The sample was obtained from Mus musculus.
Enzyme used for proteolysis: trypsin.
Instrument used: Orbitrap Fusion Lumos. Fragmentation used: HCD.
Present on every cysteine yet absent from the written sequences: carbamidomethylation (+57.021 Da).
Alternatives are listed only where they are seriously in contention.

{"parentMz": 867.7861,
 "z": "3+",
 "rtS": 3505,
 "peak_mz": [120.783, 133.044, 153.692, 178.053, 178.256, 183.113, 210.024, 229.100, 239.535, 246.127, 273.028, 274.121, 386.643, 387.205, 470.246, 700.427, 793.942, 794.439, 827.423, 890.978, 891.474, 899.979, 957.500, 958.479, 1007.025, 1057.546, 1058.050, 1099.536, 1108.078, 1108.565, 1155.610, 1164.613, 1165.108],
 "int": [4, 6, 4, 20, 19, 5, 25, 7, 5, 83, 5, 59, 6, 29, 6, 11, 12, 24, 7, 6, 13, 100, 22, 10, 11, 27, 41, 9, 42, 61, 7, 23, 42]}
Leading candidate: CLLTTVDPDTGISDRKEPLETLK
Match confidence: 0.90
Other contenders: none close
Mods: only the fixed ones | Intensity explained: 72% | Cleavages seen: 8 of 22 | Order taken from the database: C1-L2, P8-D9, T10-E17, P18-K23
Interpreted peaks: 133.044 -> a1; 246.127 -> a2; 274.121 -> b2; 387.205 -> b3; 470.246 -> b4-H2O; 700.427 -> y6; 793.942 -> y14++; 890.978 -> y16-H2O++; 891.474 -> y16-NH3++; 899.979 -> y16++; 957.500 -> y17++; 1007.025 -> y18++; 1057.546 -> y19++; 1058.050 -> y19++ M+1; 1108.078 -> y20++; 1155.610 -> y21-H2O++; 1164.613 -> y21++; 1165.108 -> y21++ M+1